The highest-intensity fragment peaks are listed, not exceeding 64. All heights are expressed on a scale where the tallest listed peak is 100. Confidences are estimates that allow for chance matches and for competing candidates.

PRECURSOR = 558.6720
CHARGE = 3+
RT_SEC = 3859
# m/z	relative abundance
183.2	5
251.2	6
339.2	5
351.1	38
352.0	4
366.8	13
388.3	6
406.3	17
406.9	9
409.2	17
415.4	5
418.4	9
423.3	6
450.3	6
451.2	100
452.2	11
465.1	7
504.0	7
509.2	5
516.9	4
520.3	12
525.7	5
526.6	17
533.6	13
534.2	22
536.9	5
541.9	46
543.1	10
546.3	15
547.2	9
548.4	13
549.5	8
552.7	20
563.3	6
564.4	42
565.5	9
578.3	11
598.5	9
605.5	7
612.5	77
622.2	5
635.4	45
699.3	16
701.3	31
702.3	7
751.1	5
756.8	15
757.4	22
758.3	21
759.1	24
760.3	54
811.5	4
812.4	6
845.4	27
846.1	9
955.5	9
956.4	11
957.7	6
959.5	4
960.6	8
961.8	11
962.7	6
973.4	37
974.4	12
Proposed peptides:
  [TMTpro]-C[Carbamidomethyl]IGPIQHLK[TMTpro] | confident, 99%
PTMs: a TMTpro tag on the N-terminus, carbamidomethylation on C1 and a TMTpro tag on K9
Precursor error: -0.1 ppm
Intensity explained: 53%
Bonds covered: 8 of 8
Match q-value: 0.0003
Annotation:
- 451.2: y1
- 564.4: y2
- 701.3: y3
- 351.1: y3++
- 415.4: y4++
- 520.3: y6++
- 605.5: y8++
- 465.1: b1
- 578.3: b2
- 635.4: b3
- 366.8: b4++
- 845.4: b5
- 423.3: b5++
- 973.4: b6
- 612.5: b8++
- 546.3: y2-H2O
- 812.4: y4-NH3
- 955.5: b6-H2O
- 552.7: prec-H2O+++
- 452.2: y1 isotope
- 565.5: y2 isotope
- 702.3: y3 isotope
- 974.4: b6 isotope

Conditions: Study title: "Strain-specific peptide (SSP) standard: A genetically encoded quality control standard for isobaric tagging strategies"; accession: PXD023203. The sample was sourced from Mus musculus. A TMTpro 16-plex reference sample built from liver proteomes of eight genetically divergent mouse strains serves as a standard to measure reporter-ion interference, using peptides carrying strain-specific missense variants. The same mixed standard was injected in triplicate with three acquisition methods (high-resolution MS2, SPS-MS3, real-time-search MS3), each with and without FAIMS ion mobility. Recorded for this sample: material: liver; mixed channels: liver from 8 mouse strains (129S1/SvImJ, A/J, C57BL/6J, CAST/EiJ, NOD/ShiLtJ, NZO/HlLtJ, PWK/PhJ, WSB/EiJ). Enzyme used for proteolysis: trypsin. Precursors were fragmented using CID; instrument: Orbitrap Eclipse. Fragment m/z values are accurate only to about 0.5.